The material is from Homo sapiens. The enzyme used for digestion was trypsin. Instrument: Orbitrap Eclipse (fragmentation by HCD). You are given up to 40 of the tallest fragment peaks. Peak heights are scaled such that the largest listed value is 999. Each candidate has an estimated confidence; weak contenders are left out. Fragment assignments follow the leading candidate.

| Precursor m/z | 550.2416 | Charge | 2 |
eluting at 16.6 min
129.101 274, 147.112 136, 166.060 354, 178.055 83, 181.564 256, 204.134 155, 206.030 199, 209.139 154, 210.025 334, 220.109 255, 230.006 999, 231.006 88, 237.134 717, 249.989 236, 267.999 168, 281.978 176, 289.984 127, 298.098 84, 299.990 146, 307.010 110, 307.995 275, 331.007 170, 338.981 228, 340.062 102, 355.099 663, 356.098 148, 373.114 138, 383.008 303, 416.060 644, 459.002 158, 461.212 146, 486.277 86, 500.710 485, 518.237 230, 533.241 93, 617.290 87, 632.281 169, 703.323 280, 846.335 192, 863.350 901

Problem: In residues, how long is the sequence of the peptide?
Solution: Residue count: 10.

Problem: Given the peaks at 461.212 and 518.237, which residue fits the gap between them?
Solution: The interval measures 57.025 and matches glycine (G), residue mass 57.021.

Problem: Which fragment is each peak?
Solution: 147.112 y1 +K; 204.134 y2 +G; 461.212 y4 +PC[Carbamidomethyl]; 518.237 y5 +G; 632.281 y6 +N; 703.323 y7 +A; 863.350 y8 +C[Carbamidomethyl]; 500.710 y9++ +H; 237.134 b2 +VH; 129.101 y1-H2O; 846.335 y8-NH3; 209.139 a2

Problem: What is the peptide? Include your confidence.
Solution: VHC[Carbamidomethyl]ANGPC[Carbamidomethyl]GK, probability 99%